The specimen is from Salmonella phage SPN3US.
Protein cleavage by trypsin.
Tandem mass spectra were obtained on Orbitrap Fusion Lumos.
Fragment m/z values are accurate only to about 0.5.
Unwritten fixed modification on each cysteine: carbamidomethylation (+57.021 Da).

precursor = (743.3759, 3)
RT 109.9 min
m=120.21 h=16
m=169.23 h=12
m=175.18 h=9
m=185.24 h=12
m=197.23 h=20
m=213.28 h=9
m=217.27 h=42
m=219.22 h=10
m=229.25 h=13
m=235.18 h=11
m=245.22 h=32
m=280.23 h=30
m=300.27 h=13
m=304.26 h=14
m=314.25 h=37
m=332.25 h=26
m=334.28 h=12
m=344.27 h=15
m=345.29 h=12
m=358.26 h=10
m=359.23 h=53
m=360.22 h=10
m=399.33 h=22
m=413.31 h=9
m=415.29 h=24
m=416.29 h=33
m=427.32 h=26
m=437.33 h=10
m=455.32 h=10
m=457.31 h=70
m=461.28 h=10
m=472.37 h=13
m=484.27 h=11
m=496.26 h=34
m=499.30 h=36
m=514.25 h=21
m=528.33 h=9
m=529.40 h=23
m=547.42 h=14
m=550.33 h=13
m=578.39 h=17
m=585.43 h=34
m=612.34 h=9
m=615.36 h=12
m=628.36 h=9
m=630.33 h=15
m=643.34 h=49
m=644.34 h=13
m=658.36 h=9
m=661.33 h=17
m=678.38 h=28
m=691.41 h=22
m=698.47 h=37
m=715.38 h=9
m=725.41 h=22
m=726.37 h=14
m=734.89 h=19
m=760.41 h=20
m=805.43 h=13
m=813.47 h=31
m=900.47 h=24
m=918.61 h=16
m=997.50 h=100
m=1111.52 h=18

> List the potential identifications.
- [Gln->pyro-Glu]-QAPFSFVLPFNPSDIQPNAR	99%

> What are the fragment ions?
997.50 → y9
457.31 → y4
643.34 → b6-H2O
698.47 → y6
499.30 → y9²⁺
496.26 → b5-H2O
585.43 → y5
813.47 → y7
280.23 → b3
678.38 → y12²⁺
427.32 → b4
900.47 → y8
514.25 → b5
760.41 → b7
734.89 → y13²⁺
1111.52 → y10
661.33 → b6
120.21 → imm F
550.33 → b10-H2O²⁺
229.25 → y4²⁺ or y2-NH3
360.22 → y3
175.18 → y1

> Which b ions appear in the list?
b3, b4, b5, b6 and b7.

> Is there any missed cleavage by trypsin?
There are none.